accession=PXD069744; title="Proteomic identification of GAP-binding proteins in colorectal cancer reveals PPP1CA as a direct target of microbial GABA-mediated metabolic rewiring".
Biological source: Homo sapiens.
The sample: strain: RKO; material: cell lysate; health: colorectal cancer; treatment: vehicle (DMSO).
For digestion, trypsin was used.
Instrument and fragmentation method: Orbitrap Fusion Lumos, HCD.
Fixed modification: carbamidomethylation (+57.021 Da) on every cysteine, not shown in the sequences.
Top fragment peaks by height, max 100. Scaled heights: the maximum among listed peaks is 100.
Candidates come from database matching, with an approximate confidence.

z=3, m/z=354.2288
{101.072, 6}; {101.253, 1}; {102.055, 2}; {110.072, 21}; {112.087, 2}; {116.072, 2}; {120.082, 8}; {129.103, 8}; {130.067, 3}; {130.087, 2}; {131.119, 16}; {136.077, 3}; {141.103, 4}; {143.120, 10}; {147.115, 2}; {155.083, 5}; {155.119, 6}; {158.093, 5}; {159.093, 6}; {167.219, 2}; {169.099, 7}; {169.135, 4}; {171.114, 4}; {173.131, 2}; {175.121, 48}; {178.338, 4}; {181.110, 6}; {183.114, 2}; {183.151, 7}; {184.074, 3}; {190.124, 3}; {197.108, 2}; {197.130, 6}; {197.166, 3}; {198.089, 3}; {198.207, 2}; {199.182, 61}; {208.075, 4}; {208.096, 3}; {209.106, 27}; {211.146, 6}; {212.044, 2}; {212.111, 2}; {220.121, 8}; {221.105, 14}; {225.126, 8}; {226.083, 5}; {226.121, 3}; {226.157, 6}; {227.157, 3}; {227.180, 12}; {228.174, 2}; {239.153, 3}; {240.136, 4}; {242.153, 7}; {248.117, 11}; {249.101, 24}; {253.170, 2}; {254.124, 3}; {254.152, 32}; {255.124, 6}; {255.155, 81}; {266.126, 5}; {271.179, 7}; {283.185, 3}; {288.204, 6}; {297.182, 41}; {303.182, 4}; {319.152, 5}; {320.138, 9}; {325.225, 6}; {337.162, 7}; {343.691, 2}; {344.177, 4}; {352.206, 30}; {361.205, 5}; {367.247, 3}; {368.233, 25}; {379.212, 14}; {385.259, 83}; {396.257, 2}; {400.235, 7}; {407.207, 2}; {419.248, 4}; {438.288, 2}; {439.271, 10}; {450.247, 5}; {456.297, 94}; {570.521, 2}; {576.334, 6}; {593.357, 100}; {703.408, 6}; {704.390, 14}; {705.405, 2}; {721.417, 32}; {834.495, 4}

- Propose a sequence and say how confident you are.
  LLLQHAPLR - 0.99

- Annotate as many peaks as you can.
  175.121 → y1
288.204 → y2
385.259 → y3
456.297 → y4
593.357 → y5
297.182 → y5^2
721.417 → y6
834.495 → y7
227.180 → b2
158.093 → y1-17
271.179 → y2-17
367.247 → y3-18
368.233 → y3-17
438.288 → y4-18
439.271 → y4-17
576.334 → y5-17
704.390 → y6-17
199.182 → a2
141.103 → internal-AP-28
169.099 → internal-AP
181.110 → internal-HA-28
183.151 → internal-PL-28
209.106 → internal-HA
211.146 → internal-PL
242.153 → internal-LQ
266.126 → internal-QH
337.162 → internal-QHA
379.212 → internal-LQH
450.247 → internal-LQHA
101.072 → immonium Q
110.072 → immonium H
112.087 → immonium R-17

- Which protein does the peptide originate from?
  Testis-expressed protein 10 (TEX10, Q9NXF1), residues 866 to 874.